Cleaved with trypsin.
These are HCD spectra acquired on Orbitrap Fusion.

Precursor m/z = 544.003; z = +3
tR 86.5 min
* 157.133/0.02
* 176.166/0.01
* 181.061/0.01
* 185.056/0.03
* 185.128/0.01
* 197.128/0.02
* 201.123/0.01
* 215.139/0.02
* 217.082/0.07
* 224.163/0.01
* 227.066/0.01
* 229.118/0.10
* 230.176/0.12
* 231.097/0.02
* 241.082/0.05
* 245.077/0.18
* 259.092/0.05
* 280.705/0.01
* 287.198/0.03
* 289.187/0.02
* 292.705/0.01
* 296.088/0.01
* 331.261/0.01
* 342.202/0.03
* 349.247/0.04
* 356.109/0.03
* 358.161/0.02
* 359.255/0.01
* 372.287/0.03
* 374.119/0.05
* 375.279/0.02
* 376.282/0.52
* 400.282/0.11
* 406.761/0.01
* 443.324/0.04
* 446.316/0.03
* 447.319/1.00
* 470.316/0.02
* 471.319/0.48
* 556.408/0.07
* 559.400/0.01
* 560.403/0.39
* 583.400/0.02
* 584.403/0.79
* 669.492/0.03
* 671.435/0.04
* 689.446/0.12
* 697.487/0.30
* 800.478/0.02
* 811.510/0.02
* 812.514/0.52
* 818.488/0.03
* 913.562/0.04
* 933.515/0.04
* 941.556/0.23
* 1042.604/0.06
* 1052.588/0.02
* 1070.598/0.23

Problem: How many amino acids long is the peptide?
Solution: Residue count: 11.

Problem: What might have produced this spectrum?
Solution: (tmt)-GLALLDEELAK(tmt)
P(correct): 0.99
Lower-ranked matches: none

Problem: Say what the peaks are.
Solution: {"LA-CO internal": 157.133, "LA internal": 185.128, "y2^2+": 224.163, "y3^2+": 280.705, "b1": 287.198, "y1-NH3": 359.255, "a2": 372.287, "y1": 376.282, "b2": 400.282, "a3": 443.324, "y2": 447.319, "b3": 471.319, "a4": 556.408, "y3": 560.403, "b4": 584.403, "a5": 669.492, "y4-H2O": 671.435, "y4": 689.446, "b5": 697.487, "y5-H2O": 800.478, "b6": 812.514, "y5": 818.488, "a7": 913.562, "y6": 933.515, "b7": 941.556, "a8": 1042.604, "b8-H2O": 1052.588, "b8": 1070.598}

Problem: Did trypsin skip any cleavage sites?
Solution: The peptide contains none.

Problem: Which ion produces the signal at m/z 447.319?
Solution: The annotation at m/z 447.319 is y2, which stands for the last 2 residues (AK), charge 1+.

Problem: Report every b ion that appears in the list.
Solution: b1, b2, b3, b4, b5, b6, b7 and b8.